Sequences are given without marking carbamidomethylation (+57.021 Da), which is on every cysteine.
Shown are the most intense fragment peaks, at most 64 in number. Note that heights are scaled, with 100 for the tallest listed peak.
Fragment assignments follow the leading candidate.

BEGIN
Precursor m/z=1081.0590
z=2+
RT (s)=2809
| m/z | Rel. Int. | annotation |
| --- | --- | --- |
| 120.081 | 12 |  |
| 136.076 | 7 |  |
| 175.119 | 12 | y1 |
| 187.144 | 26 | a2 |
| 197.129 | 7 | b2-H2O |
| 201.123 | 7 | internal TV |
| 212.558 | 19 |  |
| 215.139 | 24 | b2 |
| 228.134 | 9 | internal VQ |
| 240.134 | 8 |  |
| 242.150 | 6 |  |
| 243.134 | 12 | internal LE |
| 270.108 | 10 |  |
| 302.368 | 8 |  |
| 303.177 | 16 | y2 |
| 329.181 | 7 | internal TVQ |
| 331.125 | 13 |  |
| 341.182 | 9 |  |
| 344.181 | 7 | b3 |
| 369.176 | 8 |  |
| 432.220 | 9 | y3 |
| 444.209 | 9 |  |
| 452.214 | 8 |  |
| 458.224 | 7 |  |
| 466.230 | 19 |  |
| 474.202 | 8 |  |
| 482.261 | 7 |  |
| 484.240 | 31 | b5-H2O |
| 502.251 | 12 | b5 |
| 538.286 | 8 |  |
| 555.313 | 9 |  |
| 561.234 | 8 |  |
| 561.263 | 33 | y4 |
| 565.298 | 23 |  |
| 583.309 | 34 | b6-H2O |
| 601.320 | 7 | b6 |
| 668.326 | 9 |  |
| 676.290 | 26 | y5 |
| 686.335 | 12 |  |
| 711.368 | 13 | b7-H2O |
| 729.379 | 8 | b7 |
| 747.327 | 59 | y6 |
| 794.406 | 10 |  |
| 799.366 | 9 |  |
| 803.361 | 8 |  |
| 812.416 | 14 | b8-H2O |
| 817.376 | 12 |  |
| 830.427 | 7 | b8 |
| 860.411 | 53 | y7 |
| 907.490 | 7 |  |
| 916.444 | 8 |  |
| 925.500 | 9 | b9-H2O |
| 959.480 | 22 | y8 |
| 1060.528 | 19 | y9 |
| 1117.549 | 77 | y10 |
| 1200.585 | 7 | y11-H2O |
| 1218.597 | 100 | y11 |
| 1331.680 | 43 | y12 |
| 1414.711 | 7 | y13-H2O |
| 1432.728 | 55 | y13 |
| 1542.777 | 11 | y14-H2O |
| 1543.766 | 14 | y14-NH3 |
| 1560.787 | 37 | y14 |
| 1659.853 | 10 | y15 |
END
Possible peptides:
1. TLEGTVQTLTGTVIADEEQR [almost certain]
Modified residues: none
Formula: C90H153N25O36
Calculated monoisotopic mass: 2160.0910 Da
Precursor mass error: +5.8 ppm
Observed mass: 2160.103 Da
Order not fixed by the main ion series: T1-L2, G4-T5

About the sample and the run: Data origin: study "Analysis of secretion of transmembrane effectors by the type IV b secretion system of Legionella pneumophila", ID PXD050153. Sample organism: Legionella pneumophila. The digest was prepared with trypsin. Fragment spectra were generated by HCD and measured on Q Exactive.